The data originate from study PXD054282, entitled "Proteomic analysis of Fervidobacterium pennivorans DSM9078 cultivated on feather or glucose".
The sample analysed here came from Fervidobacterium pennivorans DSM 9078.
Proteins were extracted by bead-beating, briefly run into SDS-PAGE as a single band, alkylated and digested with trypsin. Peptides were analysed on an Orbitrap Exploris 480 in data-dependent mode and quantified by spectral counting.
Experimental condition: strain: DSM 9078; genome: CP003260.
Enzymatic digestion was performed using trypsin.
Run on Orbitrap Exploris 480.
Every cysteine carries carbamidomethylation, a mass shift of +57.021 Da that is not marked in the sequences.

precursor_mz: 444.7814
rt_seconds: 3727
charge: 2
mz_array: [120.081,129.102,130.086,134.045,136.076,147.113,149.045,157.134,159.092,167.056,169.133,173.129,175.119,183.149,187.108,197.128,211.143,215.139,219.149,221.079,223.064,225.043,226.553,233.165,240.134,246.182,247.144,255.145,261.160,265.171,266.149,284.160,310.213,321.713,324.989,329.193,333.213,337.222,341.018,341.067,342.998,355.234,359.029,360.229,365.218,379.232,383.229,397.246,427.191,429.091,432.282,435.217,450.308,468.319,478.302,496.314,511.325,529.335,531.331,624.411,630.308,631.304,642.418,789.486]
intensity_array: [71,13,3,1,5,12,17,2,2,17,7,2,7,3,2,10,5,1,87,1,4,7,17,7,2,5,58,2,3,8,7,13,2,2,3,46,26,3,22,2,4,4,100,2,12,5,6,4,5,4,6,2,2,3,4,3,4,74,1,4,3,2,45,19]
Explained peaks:
* 120.081 = F immonium
* 129.102 = y(1)-H2O
* 130.086 = y(1)-NH3
* 147.113 = y(1)
* 169.133 = internal-PV-CO
* 183.149 = internal-LP-CO
* 187.108 = internal-VS
* 197.128 = internal-PV
* 211.143 = internal-LP
* 219.149 = a(2)
* 233.165 = internal-FL-CO
* 246.182 = y(2)
* 247.144 = b(2)
* 261.160 = internal-FL
* 265.171 = y(5)++
* 266.149 = internal-PVS-H2O
* 284.160 = internal-PVS
* 310.213 = internal-LPV
* 321.713 = y(6)++
* 333.213 = y(3)
* 360.229 = b(3)
* 383.229 = internal-PVSV
* 397.246 = internal-LPVS
* 432.282 = y(4)
* 511.325 = y(5)-H2O
* 529.335 = y(5)
* 624.411 = y(6)-H2O
* 642.418 = y(6)
* 789.486 = y(7)
Top hit: VFLPVSVK
Conf.: 99%
Elemental formula: C44H73N9O10
Matched intensity: 62%
Bond coverage: 7 of 7
Source protein: Acetamidase/formamidase (Ferpe_0733, H9UBG0)
Species: Fervidobacterium pennivorans
Residues the ladder does not order: none